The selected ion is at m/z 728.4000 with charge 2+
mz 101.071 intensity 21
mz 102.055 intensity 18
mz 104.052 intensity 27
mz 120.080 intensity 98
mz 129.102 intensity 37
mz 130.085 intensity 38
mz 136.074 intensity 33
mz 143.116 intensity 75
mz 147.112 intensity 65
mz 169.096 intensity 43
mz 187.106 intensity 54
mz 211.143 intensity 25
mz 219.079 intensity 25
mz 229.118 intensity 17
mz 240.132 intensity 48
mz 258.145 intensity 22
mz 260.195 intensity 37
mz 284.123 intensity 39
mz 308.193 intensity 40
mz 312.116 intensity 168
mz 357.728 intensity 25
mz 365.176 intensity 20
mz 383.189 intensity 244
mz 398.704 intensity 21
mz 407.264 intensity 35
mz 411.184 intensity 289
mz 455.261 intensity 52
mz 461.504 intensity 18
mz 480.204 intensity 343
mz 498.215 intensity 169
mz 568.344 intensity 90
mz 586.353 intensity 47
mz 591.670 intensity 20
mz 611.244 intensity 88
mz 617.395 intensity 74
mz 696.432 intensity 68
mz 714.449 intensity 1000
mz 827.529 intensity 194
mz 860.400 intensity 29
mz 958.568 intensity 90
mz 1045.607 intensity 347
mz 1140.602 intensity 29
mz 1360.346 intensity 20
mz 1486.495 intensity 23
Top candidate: [-17.0265]-QEAVSMLPPLFLK
Posterior probability: 99%
Molecular formula: C69H110N14O18S | Calculated monoisotopic mass: 1454.7843 Da | Mass error: +0.8 ppm | Backbone bonds with an ion: 9 of 12 | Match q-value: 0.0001
Fragment matches: Q immonium at 101.071, E immonium at 102.055, M immonium at 104.052, F immonium at 120.080, y1-H2O at 129.102, y1-NH3 at 130.085, y1 at 147.112, internal VS-H2O at 169.096, internal VS at 187.106, internal LP at 211.143, internal SM at 219.079, internal AVS-H2O at 240.132, internal AVS at 258.145, y2 at 260.195, a3 at 284.123, internal LPP at 308.193, b3 at 312.116, y6 2+ at 357.728, a4 at 383.189, y3 at 407.264, b4 at 411.184, internal PPLF at 455.261, b5-H2O at 480.204, b5 at 498.215, internal PPLFL at 568.344, b6-H2O at 611.244, y5 at 617.395, y6 at 714.449, y7 at 827.529, y8 at 958.568, y9 at 1045.607

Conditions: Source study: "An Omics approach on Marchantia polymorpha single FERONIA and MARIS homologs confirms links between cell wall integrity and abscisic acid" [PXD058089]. Species sampled: Marchantia polymorpha. Sample conditions: run type: fraction series; material: thallus with rhizoids; pooled conditions: Tak-1, Tak-2, Mpfer-1, Mpmri-1; extract: strong cation exchange fractionation; fraction: SCX fraction 7. Digestion was done with trypsin. Peptides were fragmented with HCD and the spectra were recorded on Q Exactive Plus.